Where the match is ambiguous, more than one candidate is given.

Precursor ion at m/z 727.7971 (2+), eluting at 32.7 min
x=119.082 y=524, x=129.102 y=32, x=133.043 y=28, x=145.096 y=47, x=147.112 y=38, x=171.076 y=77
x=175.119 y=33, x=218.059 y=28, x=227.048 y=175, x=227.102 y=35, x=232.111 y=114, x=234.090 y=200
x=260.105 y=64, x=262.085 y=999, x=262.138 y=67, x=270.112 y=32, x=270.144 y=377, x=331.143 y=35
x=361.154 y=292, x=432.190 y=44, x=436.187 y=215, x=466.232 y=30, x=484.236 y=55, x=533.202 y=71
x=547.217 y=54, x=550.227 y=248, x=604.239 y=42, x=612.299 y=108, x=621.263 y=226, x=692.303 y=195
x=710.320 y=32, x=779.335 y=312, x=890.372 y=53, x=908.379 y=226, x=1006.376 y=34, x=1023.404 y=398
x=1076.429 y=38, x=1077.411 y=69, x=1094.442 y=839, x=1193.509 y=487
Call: TC(+57.02)VADESAANC(+71.04)DK
Posterior probability: 0.90
Modified residues: carbamidomethylation on C2 and propionamide on C11; Chemical formula: C55H91N17O25S2; Calculated mass: 1453.5813 Da; Error: -1.2 ppm; Intensity explained: 78%; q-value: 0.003; From protein: Albumin (Alb, P07724); Observed mass: 1453.580 Da; Order not shown by the fragments: T1-C2
Marked peaks: 129.102: y1-H2O+, 133.043: Imm-C(cam), 147.112: y1+, 232.111: internal-C(+57.02)V-CO, 234.090: a2+, 260.105: internal-C(+57.02)V, 262.085: b2+, 262.138: y2+, 331.143: internal-C(+57.02)VA, 361.154: b3+, 432.190: b4+, 436.187: y3+, 533.202: y4-NH3+, 547.217: b5+, 550.227: y4+, 604.239: y5-NH3+, 621.263: y5+, 692.303: y6+, 779.335: y7+, 890.372: y8-H2O+, 908.379: y8+, 1006.376: y9-NH3+, 1023.404: y9+, 1076.429: y10-H2O+, 1077.411: y10-NH3+, 1094.442: y10+, 1193.509: y11+

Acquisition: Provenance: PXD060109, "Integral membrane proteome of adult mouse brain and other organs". The sample analysed here came from Mus musculus. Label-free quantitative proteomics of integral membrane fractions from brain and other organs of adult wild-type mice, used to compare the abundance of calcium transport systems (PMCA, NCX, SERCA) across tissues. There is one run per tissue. Conditions of this sample: genotype: wild type; material: lung; extract: integral membrane fraction (carbonate-extracted); time: adult. Protein digestion was performed with trypsin.